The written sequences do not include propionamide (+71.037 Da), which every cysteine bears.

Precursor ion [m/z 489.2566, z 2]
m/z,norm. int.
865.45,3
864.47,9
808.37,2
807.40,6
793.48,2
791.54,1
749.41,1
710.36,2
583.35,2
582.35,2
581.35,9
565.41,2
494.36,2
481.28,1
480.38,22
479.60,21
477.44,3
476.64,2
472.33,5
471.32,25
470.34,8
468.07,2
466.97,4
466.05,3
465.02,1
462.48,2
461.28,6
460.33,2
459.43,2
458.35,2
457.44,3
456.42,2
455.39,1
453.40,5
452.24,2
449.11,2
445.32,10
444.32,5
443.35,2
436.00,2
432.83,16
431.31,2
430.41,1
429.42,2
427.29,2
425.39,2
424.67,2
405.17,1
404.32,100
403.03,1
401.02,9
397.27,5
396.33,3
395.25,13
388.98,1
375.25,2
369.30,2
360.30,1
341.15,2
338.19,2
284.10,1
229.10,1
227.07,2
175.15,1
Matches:
1. IGPESVGYR | confident, 99%
Modified residues: none
Molecular formula: C43H68N12O14
Intensity explained: 54%
Bond coverage: 5 of 8
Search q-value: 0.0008
Species: Clostridioides difficile
Measured neutral mass: 976.499 Da
Annotated peaks:
395.25  y3
396.33  y3 isotope
397.27  b4
404.32  y7++
432.83  y8++
480.38  prec-H2O++
565.41  b6-H2O
581.35  y5
582.35  y5 isotope
583.35  b6
710.36  y6
807.40  y7
808.37  y7 isotope
864.47  y8
865.45  y8 isotope

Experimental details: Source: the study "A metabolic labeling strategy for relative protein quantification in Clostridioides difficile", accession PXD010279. Taxonomy: Clostridioides difficile 630. The study establishes 15N metabolic labeling for relative protein quantification in Clostridioides difficile 630Δerm. Cytosolic proteomes of cells grown in complex medium (BHI) and two minimal media (CDMM, CDCM), harvested in late exponential and early stationary phase in biological triplicates, were spiked with a 15N-labelled heavy standard and compared with label-free quantification (NSAF, LFQ). The protease used was trypsin. Precursors were fragmented using CID; instrument: LTQ Orbitrap Velos. MS2 resolution: low (0.5 m/z tolerance).